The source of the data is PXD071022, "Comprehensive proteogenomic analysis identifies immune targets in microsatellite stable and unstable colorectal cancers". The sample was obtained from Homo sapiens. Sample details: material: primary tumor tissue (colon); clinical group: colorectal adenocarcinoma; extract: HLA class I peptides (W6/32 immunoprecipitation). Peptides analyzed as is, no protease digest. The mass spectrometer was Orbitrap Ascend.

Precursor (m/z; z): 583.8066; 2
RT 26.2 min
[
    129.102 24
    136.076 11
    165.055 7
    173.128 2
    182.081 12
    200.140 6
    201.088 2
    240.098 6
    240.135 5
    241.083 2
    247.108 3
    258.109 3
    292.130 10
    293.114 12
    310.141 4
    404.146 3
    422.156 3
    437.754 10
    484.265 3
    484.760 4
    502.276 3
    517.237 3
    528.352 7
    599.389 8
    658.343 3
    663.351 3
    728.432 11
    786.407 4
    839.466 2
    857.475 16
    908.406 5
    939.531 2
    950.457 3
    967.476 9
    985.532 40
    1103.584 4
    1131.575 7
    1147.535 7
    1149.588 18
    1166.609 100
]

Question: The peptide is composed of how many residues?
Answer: Residue count: 10.

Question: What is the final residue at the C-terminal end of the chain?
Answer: Tyrosine, Y.

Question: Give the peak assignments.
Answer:
136.076	imm. Y
182.081	y_1
200.140	b_2
292.130	y_2-H2O
293.114	y_2-NH3
310.141	y_2
422.156	y_3-NH3
484.265	b_9-H2O++
484.760	b_9-NH3++
528.352	b_5
599.389	b_6
728.432	b_7
839.466	b_8-H2O
857.475	b_8
950.457	y_8-NH3
967.476	y_8
985.532	b_9
1166.609	prec

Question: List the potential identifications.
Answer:
- AKKSLAEEQY, very high, 99%

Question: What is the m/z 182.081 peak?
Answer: Ion y_1 is the peak at m/z 182.081: the last residue (Y), charge 1+.